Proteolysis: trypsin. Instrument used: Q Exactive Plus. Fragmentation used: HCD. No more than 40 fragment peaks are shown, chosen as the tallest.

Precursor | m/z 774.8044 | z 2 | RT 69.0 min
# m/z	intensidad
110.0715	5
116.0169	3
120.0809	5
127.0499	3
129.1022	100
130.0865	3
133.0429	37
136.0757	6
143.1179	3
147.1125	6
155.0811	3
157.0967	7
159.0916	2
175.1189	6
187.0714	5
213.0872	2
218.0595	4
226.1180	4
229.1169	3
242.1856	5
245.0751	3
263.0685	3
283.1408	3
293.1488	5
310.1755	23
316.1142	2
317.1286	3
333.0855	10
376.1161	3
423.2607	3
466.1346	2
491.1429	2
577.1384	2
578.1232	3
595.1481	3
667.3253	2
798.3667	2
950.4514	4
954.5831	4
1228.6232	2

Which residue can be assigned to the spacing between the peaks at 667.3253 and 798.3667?
A gap of 131.0414 fits methionine (M), residue mass 131.0405.

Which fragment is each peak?
  310.1755 y2
  423.2607 y3
  667.3253 y5
  798.3667 y6
  157.0967 b2
  317.1286 b3
  293.1488 y2-NH3
  129.1022 a2
  218.0595 C(+57.02)G internal
  242.1856 IK internal
  245.0751 DE internal
  263.0685 DM(+15.99) internal
  333.0855 C(+57.02)GD internal
  376.1161 MDE internal
  491.1429 DMDE internal
  133.0429 imm C(cam)
  136.0757 imm Y

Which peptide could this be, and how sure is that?
GVC(+57.02)GDM(+15.99)DMDEIKY (strong)

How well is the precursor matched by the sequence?
Taking 774.8044 as the calculated m/z, the error equals 0.0 ppm.

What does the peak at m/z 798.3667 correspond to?
The ion observed at m/z 798.3667 is y6. It represents the last 6 residues (MDEIKY), charge 1+.